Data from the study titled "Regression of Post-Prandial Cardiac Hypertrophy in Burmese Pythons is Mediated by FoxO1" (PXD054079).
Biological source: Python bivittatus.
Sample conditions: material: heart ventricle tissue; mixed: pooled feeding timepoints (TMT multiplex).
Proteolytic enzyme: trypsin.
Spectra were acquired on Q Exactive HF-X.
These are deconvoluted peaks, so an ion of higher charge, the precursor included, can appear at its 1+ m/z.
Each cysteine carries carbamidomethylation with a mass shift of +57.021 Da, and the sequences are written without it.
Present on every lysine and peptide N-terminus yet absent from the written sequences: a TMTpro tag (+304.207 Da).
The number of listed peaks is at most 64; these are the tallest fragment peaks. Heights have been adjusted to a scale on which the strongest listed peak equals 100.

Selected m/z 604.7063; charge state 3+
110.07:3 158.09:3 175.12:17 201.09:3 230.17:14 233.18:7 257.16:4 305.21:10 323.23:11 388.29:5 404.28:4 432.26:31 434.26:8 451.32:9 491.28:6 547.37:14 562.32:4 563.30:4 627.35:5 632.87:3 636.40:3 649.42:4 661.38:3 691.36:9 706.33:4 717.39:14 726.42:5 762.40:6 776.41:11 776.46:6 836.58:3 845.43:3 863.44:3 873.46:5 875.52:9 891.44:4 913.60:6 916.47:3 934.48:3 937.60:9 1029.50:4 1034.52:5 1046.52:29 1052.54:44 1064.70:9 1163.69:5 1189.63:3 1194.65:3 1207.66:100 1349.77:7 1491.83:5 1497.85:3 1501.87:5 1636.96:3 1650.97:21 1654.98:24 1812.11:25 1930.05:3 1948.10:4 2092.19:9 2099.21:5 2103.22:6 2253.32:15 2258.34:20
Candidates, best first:
* EKAPETPK, 0.90
PTMs: only the fixed ones; Calculated mass: 1811.0974 Da; Mass error: -0.2 ppm; Intensity explained: 13%; Bond coverage: 5 of 7; Neutral mass: 1811.097 Da; Residues the ladder does not order: K2-A3, P4-E5
Fragment annotation:
mz,ion
305.21,tag ion
434.26,b(1)
451.32,y(1)
632.87,b(6)++
649.42,y(3)
875.52,y(5)
937.60,b(3)
1163.69,b(5)
1812.11,p